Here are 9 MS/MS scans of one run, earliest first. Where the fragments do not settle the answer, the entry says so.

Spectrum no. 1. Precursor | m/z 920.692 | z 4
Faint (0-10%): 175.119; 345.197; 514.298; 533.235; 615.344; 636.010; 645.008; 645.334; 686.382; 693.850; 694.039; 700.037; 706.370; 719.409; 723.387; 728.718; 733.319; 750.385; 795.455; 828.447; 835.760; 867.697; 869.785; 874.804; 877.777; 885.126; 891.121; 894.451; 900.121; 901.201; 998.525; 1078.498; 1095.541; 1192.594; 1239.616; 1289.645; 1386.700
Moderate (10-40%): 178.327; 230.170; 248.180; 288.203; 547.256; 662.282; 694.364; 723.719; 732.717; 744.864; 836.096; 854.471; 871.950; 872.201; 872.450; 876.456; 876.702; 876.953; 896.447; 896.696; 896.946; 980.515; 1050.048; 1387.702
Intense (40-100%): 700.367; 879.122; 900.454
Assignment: [TMT6plex]-NSDNAPEK[TMT6plex]GNK[TMT6plex]SPS[Phospho]PPPDGS[Phospho]PAATPEIR selected as M+2
Chance of being right: 0.55
Alternative assignments: [TMT6plex]-NSDNAPEK[TMT6plex]GNK[TMT6plex]S[Phospho]PSPPPDGS[Phospho]PAATPEIR selected as M+2 [0.20]; [TMT6plex]-NS[Phospho]DNAPEK[TMT6plex]GNK[TMT6plex]SPSPPPDGS[Phospho]PAATPEIR selected as M+2 [0.10]
Too few site-determining ions to place the modification firmly.
Measured neutral mass: 3678.739 Da (M+2 peak)
Assigned peaks, assuming the first: {"175.119": "y1", "288.203": "y2", "514.298": "y4", "615.344": "y5", "686.382": "y6", "854.471": "y8", "1078.498": "y10", "980.515": "y10-H3PO4", "1095.541": "y11-H3PO4", "1192.594": "y12-H3PO4", "1289.645": "y13-H3PO4", "1386.700": "y14-H3PO4", "693.850": "y14-H3PO4(2+)", "230.170": "cleaved tag", "1387.702": "y14-H3PO4 isotope"}

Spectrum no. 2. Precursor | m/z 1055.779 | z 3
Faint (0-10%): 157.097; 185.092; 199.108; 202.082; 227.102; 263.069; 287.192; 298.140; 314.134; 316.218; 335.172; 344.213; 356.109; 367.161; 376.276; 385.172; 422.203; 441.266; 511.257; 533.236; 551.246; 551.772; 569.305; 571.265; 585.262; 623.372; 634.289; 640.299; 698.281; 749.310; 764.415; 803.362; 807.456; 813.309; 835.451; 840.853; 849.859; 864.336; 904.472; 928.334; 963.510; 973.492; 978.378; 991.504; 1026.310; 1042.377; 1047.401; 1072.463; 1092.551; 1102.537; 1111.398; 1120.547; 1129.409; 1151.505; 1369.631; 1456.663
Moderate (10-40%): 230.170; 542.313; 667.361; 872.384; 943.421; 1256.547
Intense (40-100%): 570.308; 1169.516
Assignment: [TMT6plex]-GGPEPPASSEMDDN[Deamidated]SLSPEAC[Methylthio]YEC[Methylthio]K[TMT6plex] selected as M+1
Chance of being right: 0.65
Alternative assignments: [TMT6plex]-GGPEPPASSEMDDNSLSPEAC[Methylthio]YEC[Methylthio]K[TMT6plex] selected as M+2 [0.25]
Deamidation and a 13C precursor both add about 1 Da.
Measured neutral mass: 3164.315 Da (M+1 peak)
Assigned peaks, assuming the first: {"376.276": "y1", "287.192": "b1", "344.213": "b2", "441.266": "b3", "570.308": "b4", "667.361": "b5", "764.415": "b6", "835.451": "b7", "904.472": "b8-H2O", "991.504": "b9-H2O", "1120.547": "b10-H2O", "316.218": "a2", "542.313": "a4", "807.456": "a7", "298.140": "int(PEA)", "314.134": "int(SPE)", "385.172": "int(SPEA)", "230.170": "cleaved tag"}

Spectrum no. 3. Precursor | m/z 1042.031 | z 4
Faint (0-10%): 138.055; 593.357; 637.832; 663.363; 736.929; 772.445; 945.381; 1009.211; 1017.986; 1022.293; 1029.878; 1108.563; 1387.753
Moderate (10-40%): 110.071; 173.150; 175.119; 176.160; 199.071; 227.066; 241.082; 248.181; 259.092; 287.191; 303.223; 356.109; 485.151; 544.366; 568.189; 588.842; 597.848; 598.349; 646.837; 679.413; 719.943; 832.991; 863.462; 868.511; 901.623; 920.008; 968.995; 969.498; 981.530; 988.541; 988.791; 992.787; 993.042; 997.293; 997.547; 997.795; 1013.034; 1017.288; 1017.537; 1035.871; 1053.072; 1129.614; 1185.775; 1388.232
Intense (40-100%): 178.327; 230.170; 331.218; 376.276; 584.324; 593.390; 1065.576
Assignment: [TMT6plex]-TPSS[Phospho]PSK[TMT6plex]S[Phospho]PASFEIPASTTEADGDGLNK[TMT6plex]PAK[TMT6plex] selected as M+1
Chance of being right: 0.60
Alternative assignments: [TMT6plex]-TPS[Phospho]SPSK[TMT6plex]S[Phospho]PASFEIPASTTEADGDGLNK[TMT6plex]PAK[TMT6plex] selected as M+1 [0.10]; [TMT6plex]-TPSS[Phospho]PS[Phospho]K[TMT6plex]SPASFEIPASTTEADGDGLNK[TMT6plex]PAK[TMT6plex] selected as M+1 [0.10]
Too few site-determining ions to place the modification firmly.
Measured neutral mass: 4164.095 Da (M+1 peak)
Assigned peaks, assuming the first: {"376.276": "y1", "544.366": "y3", "901.623": "y4", "1185.775": "y7", "593.390": "y7(2+)", "679.413": "y9(2+)", "736.929": "y10(2+)", "772.445": "y11(2+)", "981.530": "y15(2+)", "1065.576": "y17(2+)", "331.218": "b1", "1017.986": "b14(2+)", "584.324": "b4-H3PO4", "646.837": "b8-H3PO4(2+)", "968.995": "b14-H3PO4(2+)", "303.223": "a1", "1017.288": "p-H3PO4(4+)", "230.170": "cleaved tag", "969.498": "b14-H3PO4(2+) isotope", "1017.537": "p-H3PO4(4+) isotope"}

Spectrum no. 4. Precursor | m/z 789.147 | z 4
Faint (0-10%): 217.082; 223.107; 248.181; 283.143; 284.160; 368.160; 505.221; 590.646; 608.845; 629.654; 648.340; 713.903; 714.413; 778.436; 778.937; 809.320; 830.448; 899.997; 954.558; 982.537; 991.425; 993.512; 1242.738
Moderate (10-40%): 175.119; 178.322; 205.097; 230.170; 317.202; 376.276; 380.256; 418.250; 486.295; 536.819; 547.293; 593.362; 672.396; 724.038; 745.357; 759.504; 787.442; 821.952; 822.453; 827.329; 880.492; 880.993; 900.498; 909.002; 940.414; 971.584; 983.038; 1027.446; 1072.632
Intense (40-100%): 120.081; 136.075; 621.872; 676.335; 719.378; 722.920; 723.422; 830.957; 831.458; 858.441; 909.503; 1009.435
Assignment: [TMT6plex]-STEEC[Trioxidation]LSYFGVSETTGLTPDQVK[TMT6plex]R
Chance of being right: 0.90
Chemical formula: C129[13C]8H219N31[15N]2O49S
Theoretical neutral mass: 3152.5589 Da
Matched intensity: 79%
Measured neutral mass: 3152.559 Da
Order not shown by the fragments: P19-D20, Q21-K23
Assigned peaks: {"175.119": "y1", "759.504": "y4", "380.256": "y4(2+)", "971.584": "y6", "486.295": "y6(2+)", "1072.632": "y7", "536.819": "y7(2+)", "593.362": "y8(2+)", "1242.738": "y9", "621.872": "y9(2+)", "672.396": "y10(2+)", "722.920": "y11(2+)", "787.442": "y12(2+)", "830.957": "y13(2+)", "880.492": "y14(2+)", "909.002": "y15(2+)", "982.537": "y16(2+)", "317.202": "b1", "418.250": "b2", "547.293": "b3", "676.335": "b4", "827.329": "b5", "940.414": "b6", "1027.446": "b7", "954.558": "y6-NH3", "714.413": "y11-NH3(2+)", "778.436": "y12-H2O(2+)", "821.952": "y13-H2O(2+)", "899.997": "y15-H2O(2+)", "809.320": "b5-H2O", "1009.435": "b7-H2O", "648.340": "a4", "205.097": "int(FG)", "217.082": "int(SE)", "368.160": "int(YFG)", "120.081": "imm F", "136.075": "imm Y", "230.170": "cleaved tag", "723.422": "y11(2+) isotope", "778.937": "y12-H2O(2+) isotope", "822.453": "y13-H2O(2+) isotope", "831.458": "y13(2+) isotope", "880.993": "y14(2+) isotope", "900.498": "y15-H2O(2+) isotope", "909.503": "y15(2+) isotope", "983.038": "y16(2+) isotope"}

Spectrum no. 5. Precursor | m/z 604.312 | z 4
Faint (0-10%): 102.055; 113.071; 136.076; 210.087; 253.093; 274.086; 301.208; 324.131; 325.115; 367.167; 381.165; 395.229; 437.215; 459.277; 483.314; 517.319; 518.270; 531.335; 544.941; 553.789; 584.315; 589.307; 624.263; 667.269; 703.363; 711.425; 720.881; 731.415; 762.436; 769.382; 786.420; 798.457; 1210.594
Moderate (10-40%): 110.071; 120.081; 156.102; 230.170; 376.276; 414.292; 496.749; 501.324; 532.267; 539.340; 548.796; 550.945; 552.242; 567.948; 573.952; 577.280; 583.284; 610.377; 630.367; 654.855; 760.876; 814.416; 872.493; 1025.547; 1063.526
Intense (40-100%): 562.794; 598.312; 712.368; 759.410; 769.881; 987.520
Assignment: [TMT6plex]-LSTYS[Dehydrated]DGGAFFSATSTAYK[TMT6plex]
Chance of being right: 0.30
Alternative assignments: [TMT6plex]-LSTYSD[Dehydrated]GGAFFSATSTAYK[TMT6plex] [0.05]
Too few site-determining ions to place the modification firmly.
Measured neutral mass: 2413.219 Da
Assigned peaks, assuming the first: {"376.276": "y1", "539.340": "y2", "610.377": "y3", "711.425": "y4", "798.457": "y5", "531.335": "b3", "1063.526": "b9", "1210.594": "b10", "703.363": "y11-NH3(2+)", "120.081": "imm F", "136.076": "imm Y", "230.170": "cleaved tag"}

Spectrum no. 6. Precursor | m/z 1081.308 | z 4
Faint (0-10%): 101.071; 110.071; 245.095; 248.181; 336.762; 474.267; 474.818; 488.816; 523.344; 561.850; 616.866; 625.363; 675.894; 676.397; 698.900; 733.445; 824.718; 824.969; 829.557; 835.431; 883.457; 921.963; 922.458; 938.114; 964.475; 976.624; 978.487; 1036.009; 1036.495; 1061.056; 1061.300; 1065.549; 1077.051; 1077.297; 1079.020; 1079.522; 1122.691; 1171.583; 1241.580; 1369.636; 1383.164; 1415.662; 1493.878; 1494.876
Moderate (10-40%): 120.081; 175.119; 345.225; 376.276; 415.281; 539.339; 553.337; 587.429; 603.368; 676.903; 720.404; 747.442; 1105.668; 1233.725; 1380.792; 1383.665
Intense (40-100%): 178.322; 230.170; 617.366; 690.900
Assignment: [TMT6plex]-K[TMT6plex]IEFEQFLPMMQAISN[Deamidated]NK[TMT6plex]DQGGYEDFVEGLR
Chance of being right: 0.70
Alternative assignments: [TMT6plex]-K[TMT6plex]IEFEQFLPMMQAISNNK[TMT6plex]DQGGYEDFVEGLR selected as M+1 [0.10]; [TMT6plex]-K[TMT6plex]IEFEQFLPMMQAISNN[Deamidated]K[TMT6plex]DQGGYEDFVEGLR [0.05]; [TMT6plex]-K[TMT6plex]IEFEQFLPMMQ[Deamidated]AISNNK[TMT6plex]DQGGYEDFVEGLR [0.05]
Measured neutral mass: 4321.203 Da
Assigned peaks, assuming the first: {"175.119": "y1", "345.225": "y3", "474.267": "y4", "720.404": "y6", "835.431": "y7", "964.475": "y8", "1241.580": "y11", "1369.636": "y12", "978.487": "y15(2+)", "1036.009": "y16(2+)", "1079.522": "y17(2+)", "1171.583": "y19(2+)", "587.429": "b1", "829.557": "b3", "415.281": "b3(2+)", "976.624": "b4", "488.816": "b4(2+)", "1105.668": "b5", "553.337": "b5(2+)", "1233.725": "b6", "617.366": "b6(2+)", "1380.792": "b7", "690.900": "b7(2+)", "1493.878": "b8", "747.442": "b8(2+)", "1077.051": "p-NH3(4+)", "101.071": "imm Q", "120.081": "imm F", "230.170": "cleaved tag", "1077.297": "p-NH3(4+) isotope", "1494.876": "b8 isotope"}

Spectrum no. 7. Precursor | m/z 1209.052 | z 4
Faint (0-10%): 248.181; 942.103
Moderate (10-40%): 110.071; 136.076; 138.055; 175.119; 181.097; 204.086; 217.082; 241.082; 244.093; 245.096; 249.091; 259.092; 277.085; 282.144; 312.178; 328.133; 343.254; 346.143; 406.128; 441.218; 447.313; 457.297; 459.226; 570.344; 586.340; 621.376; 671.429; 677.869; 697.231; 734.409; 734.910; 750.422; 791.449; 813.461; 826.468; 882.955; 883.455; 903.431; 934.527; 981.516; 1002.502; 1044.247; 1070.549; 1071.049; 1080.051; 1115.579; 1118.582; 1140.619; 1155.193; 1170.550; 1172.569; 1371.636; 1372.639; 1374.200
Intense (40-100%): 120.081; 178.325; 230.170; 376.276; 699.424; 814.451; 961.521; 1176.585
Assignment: [TMT6plex]-LNEIDFY[Phospho]EAFMEEPMTIPDK[TMT6plex]PNS[Phospho]EEEIVSFVEEHR selected as M+1
Chance of being right: 0.70
Alternative assignments: [TMT6plex]-LNEIDFYEAFMEEPMT[Phospho]IPDK[TMT6plex]PNS[Phospho]EEEIVSFVEEHR selected as M+1 [0.20]
Too few site-determining ions to place the modification firmly.
Measured neutral mass: 4832.179 Da (M+1 peak)
Assigned peaks, assuming the first: {"175.119": "y1", "312.178": "y2", "441.218": "y3", "903.431": "y7", "1002.502": "y8", "1115.579": "y9", "343.254": "b1", "457.297": "b2", "586.340": "b3", "699.424": "b4", "814.451": "b5", "961.521": "b6", "1070.549": "y16-H3PO4(2+)", "1176.585": "y18-H3PO4(2+)", "671.429": "a4", "570.344": "int(PDK[TMT6plex])", "110.071": "imm H", "120.081": "imm F", "136.076": "imm Y", "230.170": "cleaved tag", "1071.049": "y16-H3PO4(2+) isotope"}

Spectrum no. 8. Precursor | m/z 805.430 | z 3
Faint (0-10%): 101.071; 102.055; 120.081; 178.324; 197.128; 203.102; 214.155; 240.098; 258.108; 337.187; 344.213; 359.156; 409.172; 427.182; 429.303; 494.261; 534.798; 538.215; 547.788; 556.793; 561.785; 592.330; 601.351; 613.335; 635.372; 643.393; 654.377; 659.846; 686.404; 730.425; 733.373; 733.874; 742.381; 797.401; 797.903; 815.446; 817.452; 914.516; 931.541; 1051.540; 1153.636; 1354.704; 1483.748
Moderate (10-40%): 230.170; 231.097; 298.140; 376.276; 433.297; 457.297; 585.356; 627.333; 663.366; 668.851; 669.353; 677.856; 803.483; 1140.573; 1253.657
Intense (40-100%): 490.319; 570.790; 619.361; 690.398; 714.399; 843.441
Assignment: [TMT6plex]-NLQQ[Ammonia-loss]EISDLTEQIAEGGK[TMT6plex]
Chance of being right: 0.65
Measured neutral mass: 2413.268 Da
Assigned peaks: {"376.276": "y1", "433.297": "y2", "490.319": "y3", "619.361": "y4", "690.398": "y5", "803.483": "y6", "931.541": "y7", "344.213": "b1", "457.297": "b2", "585.356": "b3", "1140.573": "b8", "1253.657": "b9", "1354.704": "b10", "1483.748": "b11", "601.351": "y4-H2O", "337.187": "y5-NH3(2+)", "914.516": "y7-NH3", "429.303": "a2", "203.102": "int(TE-CO)", "231.097": "int(TE)", "240.098": "int(QQ[Ammonia-loss])", "258.108": "int(EQ)", "359.156": "int(TEQ)", "101.071": "imm Q", "102.055": "imm E", "230.170": "cleaved tag"}

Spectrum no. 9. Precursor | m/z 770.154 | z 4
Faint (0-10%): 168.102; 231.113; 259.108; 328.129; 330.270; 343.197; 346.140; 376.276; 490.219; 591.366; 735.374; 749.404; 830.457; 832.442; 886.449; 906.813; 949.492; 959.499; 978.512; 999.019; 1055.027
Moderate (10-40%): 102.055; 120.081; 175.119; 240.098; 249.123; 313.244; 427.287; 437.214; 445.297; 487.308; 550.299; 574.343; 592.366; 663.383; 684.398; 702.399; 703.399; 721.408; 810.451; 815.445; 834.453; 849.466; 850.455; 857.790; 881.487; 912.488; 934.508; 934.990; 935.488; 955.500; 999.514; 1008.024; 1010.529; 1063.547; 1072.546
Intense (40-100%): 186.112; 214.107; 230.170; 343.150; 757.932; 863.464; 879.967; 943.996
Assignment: [TMT6plex]-IEFSK[Succinyl]EQQEDFK[TMT6plex]EAFLLFDR
Chance of being right: 0.85
Chemical formula: C136[13C]8H215N29[15N]2O43
Theoretical neutral mass: 3076.5799 Da
Matched intensity: 49%
Measured neutral mass: 3076.587 Da
Order not shown by the fragments: I1-K5, F18-D19
Assigned peaks: {"175.119": "y1", "437.214": "y3", "550.299": "y4", "663.383": "y5", "810.451": "y6", "881.487": "y7", "1010.529": "y8", "684.398": "y9(2+)", "757.932": "y10(2+)", "815.445": "y11(2+)", "879.967": "y12(2+)", "943.996": "y13(2+)", "1008.024": "y14(2+)", "1072.546": "y15(2+)", "934.508": "b5", "1063.547": "b6", "934.990": "y13-H2O(2+)", "935.488": "y13-NH3(2+)", "999.019": "y14-H2O(2+)", "999.514": "y14-NH3(2+)", "591.366": "a3", "487.308": "int(K[TMT6plex]E)", "749.404": "int(EDFK[TMT6plex])", "102.055": "imm E", "120.081": "imm F", "230.170": "cleaved tag"}

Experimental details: Origin (species): Mus musculus. Tissue proteins extracted, trypsin digested, TMT 10-plex labeled and pooled; acetyl-lysine immunoaffinity enrichment, then TiO2 phosphopeptide enrichment of flow-through; 2D nanoLC-MS/MS on Dionex UltiMate 3000 with Orbitrap Fusion Lumos, MS2 quantification. Sample details: strain: C57BL/6J; material: quadriceps muscle; extract: TiO2 phosphopeptide enrichment (acetyl-lysine flow-through); sex: male; mixed groups: young, aged, aged + Corylin, pooled reference. Protease for the digest: trypsin. Tandem mass spectra were obtained on Orbitrap Fusion Lumos.